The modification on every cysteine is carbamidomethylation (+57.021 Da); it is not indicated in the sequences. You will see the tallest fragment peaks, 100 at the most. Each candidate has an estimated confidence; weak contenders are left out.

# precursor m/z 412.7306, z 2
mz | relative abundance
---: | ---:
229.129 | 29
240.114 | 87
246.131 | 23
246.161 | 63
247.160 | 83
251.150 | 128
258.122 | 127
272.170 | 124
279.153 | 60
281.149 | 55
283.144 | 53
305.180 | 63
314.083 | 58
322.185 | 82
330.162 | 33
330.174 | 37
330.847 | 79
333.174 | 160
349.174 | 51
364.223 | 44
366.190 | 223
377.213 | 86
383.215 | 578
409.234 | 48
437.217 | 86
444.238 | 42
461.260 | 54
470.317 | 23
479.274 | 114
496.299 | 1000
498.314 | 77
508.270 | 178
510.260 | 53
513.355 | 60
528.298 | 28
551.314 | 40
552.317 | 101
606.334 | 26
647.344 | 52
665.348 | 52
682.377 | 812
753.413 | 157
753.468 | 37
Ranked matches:
* AAWLHAR [very strong, 99%]
Chemical formula: C38H57N13O8; Explained intensity: 67%; Backbone bonds with an ion: 4 of 6; Protein match: beta-N-acetylhexosaminidase (BruAb1_0891, Q57DM8); Neutral mass: 823.447 Da; Residues the ladder does not order: H5-R7
Interpreted peaks:
m/z 229.129: y2-NH3
m/z 251.150: int. LH
m/z 258.122: int. AW
m/z 281.149: b5-H2O^2+
m/z 322.185: int. LHA
m/z 366.190: y3-NH3
m/z 377.213: y6^2+
m/z 383.215: y3
m/z 479.274: y4-NH3
m/z 496.299: y4
m/z 508.270: int. AWLH
m/z 665.348: y5-NH3
m/z 682.377: y5
m/z 753.413: y6

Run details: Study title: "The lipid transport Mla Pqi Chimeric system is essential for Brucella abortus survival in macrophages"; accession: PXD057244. Biological source: Brucella abortus. Peptides were generated by digestion with trypsin. Note that the instrument was timsTOF Pro.